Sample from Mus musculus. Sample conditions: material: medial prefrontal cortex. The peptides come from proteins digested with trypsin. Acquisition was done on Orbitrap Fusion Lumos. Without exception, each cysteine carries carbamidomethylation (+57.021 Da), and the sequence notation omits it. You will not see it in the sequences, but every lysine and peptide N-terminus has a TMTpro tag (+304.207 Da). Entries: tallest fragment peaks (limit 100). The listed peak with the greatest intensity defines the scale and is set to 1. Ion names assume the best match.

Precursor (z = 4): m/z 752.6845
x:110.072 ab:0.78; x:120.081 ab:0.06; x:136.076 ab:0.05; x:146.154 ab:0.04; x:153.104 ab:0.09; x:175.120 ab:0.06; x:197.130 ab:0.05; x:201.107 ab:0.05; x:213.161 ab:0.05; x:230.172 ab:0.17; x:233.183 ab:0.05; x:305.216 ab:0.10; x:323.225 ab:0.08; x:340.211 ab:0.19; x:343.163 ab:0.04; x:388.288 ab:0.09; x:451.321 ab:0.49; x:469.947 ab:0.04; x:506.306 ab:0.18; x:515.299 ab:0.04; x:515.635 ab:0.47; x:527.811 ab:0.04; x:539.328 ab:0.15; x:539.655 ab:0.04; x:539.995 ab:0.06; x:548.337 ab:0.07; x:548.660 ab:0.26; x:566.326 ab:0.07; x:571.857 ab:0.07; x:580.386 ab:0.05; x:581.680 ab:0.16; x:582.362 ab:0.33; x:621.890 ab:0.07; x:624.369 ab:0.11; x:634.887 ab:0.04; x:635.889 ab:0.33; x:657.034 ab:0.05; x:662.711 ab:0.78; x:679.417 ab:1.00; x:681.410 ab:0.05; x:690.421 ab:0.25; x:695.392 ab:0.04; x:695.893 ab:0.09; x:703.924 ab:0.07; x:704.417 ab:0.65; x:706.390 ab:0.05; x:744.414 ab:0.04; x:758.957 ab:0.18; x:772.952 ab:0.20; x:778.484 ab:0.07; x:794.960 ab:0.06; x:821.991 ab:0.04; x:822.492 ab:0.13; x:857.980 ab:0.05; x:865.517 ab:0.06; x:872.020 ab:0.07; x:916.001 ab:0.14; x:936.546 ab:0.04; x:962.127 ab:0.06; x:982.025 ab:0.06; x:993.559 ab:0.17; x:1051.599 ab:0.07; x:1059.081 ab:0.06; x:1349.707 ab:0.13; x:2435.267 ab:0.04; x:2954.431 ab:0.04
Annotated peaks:
m/z 451.321: y1
m/z 582.362: y2
m/z 679.417: y3
m/z 340.211: y3^2
m/z 778.484: y4
m/z 571.857: b4^2
m/z 635.889: b5^2
m/z 704.417: b6^2
m/z 469.947: b6^3
m/z 772.952: b7^2
m/z 515.635: b7^3
m/z 548.660: b8^3
m/z 872.020: b9^2
m/z 581.680: b9^3
m/z 624.369: b10^3
m/z 993.559: b11^2
m/z 662.711: b11^3
m/z 1059.081: b12^2
m/z 706.390: b12^3
m/z 197.130: internal VP
m/z 213.161: internal LV
m/z 343.163: internal VQD
m/z 110.072: imm. H
m/z 136.076: imm. Y
m/z 305.216: intact tag
Matches:
#1 KLYEQHHVVQDMLVPMK [confident, 99%]
Modified residues: only the fixed ones
Theoretical neutral mass: 3006.6969 Da
Mass error: +4.0 ppm
Bonds covered: 13 of 16
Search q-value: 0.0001
Protein: Delta(24)-sterol reductase (Dhcr24, Q8VCH6)
Residues: 376-392
Organism: Mus musculus
Precursor neutral mass: 3006.709 Da